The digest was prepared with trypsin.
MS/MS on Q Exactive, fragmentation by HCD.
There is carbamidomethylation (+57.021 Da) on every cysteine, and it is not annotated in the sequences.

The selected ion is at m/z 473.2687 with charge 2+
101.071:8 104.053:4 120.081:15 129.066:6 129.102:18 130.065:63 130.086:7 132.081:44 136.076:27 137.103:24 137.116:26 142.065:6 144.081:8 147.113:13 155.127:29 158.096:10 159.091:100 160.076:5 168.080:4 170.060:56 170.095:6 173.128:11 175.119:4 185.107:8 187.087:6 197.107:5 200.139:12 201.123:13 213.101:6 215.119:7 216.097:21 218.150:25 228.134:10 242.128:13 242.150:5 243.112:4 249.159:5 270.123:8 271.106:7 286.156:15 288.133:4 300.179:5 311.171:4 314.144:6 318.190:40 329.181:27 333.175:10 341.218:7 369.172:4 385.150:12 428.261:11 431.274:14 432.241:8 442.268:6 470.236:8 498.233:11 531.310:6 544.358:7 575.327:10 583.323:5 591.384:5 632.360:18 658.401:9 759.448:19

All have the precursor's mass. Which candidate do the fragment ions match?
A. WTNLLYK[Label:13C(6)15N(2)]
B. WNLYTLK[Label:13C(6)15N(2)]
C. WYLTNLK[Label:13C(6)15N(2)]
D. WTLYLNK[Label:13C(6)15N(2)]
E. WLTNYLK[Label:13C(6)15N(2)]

A, i.e. WTNLLYK[Label:13C(6)15N(2)]. Per candidate, the matched b and y ions number 7 for A, 2 for B, 3 for C, 4 for D and 3 for E.

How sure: 0.99
Annotation: 155.127: y1; 318.190: y2; 431.274: y3; 544.358: y4; 658.401: y5; 759.448: y6; 288.133: b2; 137.116: y1-H2O; 300.179: y2-H2O; 270.123: b2-H2O; 385.150: b3-NH3; 498.233: b4-NH3; 311.171: int(TNL-H2O); 329.181: int(TNL); 341.218: int(NLL); 442.268: int(TNLL); 136.076: imm(Y); 159.091: imm(W)